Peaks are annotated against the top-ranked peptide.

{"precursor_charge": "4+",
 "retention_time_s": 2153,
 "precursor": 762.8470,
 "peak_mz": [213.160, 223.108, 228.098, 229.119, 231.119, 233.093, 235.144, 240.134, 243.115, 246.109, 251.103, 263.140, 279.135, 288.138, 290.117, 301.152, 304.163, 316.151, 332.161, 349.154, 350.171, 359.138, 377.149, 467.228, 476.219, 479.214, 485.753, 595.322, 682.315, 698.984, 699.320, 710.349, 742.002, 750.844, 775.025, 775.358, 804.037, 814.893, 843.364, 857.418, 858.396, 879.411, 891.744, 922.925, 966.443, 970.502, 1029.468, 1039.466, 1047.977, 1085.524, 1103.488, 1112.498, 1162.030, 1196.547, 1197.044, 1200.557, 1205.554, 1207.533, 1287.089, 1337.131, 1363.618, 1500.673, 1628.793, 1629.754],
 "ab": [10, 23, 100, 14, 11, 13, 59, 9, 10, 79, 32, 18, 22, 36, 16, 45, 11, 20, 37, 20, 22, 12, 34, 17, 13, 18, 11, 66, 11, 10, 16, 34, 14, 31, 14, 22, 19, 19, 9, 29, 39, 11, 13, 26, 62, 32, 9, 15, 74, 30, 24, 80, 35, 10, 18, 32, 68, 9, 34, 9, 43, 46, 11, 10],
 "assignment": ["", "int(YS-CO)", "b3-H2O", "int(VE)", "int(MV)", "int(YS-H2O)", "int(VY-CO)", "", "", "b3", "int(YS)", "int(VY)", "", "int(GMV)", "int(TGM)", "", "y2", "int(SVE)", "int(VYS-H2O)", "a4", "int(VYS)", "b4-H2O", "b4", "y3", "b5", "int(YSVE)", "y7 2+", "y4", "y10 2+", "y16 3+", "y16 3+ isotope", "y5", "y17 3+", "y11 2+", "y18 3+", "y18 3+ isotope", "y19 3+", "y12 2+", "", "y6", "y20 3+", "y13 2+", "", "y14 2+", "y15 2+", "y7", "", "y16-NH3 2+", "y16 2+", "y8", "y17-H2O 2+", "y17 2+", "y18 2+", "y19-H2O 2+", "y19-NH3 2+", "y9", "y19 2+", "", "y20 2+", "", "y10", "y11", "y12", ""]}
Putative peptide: STGMVYSVEYSSEKHYDDLFDKYER
Confidence: 0.99
Competing matches: none
Mods: none | Bond coverage: 21 of 24 | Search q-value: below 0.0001 | Protein match: Vitellogenin B (A0A4Y5R7W2) | Protein positions: 630-654 | Measured neutral mass: 3047.359 Da

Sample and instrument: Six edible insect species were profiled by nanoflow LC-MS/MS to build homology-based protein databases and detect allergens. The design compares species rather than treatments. Sample conditions: material: dried whole insect powder. Digested with trypsin. Measurements were performed with Q Exactive HF as the instrument.